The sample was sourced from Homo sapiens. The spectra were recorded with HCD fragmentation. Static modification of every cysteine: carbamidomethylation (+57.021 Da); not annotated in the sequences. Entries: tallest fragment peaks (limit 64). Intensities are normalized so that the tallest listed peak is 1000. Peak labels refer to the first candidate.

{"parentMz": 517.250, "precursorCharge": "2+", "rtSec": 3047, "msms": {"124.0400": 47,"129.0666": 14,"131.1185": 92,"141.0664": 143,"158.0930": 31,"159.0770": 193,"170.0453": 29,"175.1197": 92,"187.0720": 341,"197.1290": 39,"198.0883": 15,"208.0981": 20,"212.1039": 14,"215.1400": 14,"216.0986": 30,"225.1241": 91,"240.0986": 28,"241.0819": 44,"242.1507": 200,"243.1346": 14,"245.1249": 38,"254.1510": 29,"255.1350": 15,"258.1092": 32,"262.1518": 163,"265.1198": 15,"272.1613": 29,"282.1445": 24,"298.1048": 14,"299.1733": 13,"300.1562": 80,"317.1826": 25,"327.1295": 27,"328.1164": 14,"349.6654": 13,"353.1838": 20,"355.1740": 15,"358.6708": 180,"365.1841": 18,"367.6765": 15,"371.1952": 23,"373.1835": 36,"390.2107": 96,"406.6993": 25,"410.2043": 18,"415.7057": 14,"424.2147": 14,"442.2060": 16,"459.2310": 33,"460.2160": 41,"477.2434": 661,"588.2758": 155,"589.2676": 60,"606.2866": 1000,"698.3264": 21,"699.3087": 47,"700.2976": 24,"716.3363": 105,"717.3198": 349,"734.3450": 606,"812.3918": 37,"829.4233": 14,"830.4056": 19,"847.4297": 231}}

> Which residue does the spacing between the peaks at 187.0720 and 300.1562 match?
Between the peaks lies a gap of 113.0842, matching leucine or isoleucine (L/I), for which the residue mass is 113.0841.

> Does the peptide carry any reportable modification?
Modifications to report: none.

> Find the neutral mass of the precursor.
Neutral mass: 1032.485 Da; formula: (m/z − 1.00728) × 2.

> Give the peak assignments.
175.1197 y1 +R | 262.1518 y2 +S | 390.2107 y3 +Q | 477.2434 y4 +S | 606.2866 y5 +E | 734.3450 y6 +Q | 367.6765 y6 2+ | 847.4297 y7 +L | 424.2147 y7 2+ | 187.0720 b2 +GE | 300.1562 b3 +L | 158.0930 y1-NH3 | 245.1249 y2-NH3 | 373.1835 y3-NH3 | 459.2310 y4-H2O | 460.2160 y4-NH3 | 588.2758 y5-H2O | 716.3363 y6-H2O | 717.3198 y6-NH3 | 358.6708 y6-H2O 2+ | 829.4233 y7-H2O | 830.4056 y7-NH3 | 415.7057 y7-NH3 2+ | 282.1445 b3-H2O | 410.2043 b4-H2O | 159.0770 a2 | 272.1613 a3 | 198.0883 internal SQ-H2O | 215.1400 internal EL-CO | 216.0986 internal SQ | 225.1241 internal EL-H2O | 240.0986 internal QE-H2O | 242.1507 internal LQ | 243.1346 internal EL | 258.1092 internal QE | 353.1838 internal ELQ-H2O | 371.1952 internal ELQ

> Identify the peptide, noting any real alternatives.
GELQESQSR
Estimated confidence: 0.99

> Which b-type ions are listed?
b2 and b3.

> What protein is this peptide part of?
NF-kappa-B essential modulator (IKBKG, Q9Y6K9), residues 151 to 159.

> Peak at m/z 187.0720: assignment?
m/z 187.0720 is assigned as b2, that is, the first 2 residues (GE), charge 1+.